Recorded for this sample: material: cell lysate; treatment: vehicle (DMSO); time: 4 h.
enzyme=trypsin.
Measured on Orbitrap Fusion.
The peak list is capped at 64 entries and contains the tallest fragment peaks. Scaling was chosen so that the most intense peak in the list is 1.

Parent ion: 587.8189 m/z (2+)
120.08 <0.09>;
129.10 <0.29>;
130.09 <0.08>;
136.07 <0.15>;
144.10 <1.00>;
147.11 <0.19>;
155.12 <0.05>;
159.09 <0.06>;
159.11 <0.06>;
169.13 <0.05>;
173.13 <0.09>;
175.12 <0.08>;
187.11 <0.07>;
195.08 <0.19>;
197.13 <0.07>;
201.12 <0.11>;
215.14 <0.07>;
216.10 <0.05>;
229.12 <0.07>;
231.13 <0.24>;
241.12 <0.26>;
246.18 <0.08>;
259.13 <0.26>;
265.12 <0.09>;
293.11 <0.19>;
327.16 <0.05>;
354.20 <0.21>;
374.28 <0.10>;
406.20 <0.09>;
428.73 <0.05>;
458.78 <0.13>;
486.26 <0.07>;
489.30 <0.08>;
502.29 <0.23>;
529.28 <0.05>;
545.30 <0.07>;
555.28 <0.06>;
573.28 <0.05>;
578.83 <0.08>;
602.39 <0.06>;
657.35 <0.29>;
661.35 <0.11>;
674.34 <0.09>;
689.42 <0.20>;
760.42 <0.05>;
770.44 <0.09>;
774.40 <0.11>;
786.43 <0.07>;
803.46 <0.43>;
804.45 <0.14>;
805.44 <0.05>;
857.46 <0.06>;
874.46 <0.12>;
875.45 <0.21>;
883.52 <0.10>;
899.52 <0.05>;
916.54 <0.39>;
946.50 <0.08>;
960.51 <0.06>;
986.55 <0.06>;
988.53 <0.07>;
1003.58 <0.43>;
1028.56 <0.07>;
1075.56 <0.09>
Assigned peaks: 129.10 = y_1-H2O, 875.45 = y_8, 147.11 = y_1, 774.40 = y_7, 1075.56 = y_10, 130.09 = y_1-NH3, 187.11 = b_2, 486.26 = y_9-NH3^2+, 988.53 = y_9, 159.11 = a_2, 529.28 = y_10-H2O^2+
Putative peptide: VSLTDDVGQLK, 0.90
Modified residues: none | Elemental formula: C50H87N13O19 | Precursor mass error: -0.7 ppm | Share of listed intensity explained: 15% | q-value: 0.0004 | Protein: ABC transporter substrate-binding protein (WMQ36_07965, A0ABV1D586) | Protein positions: 491-501 | Residues whose order the peaks leave open: D5-L10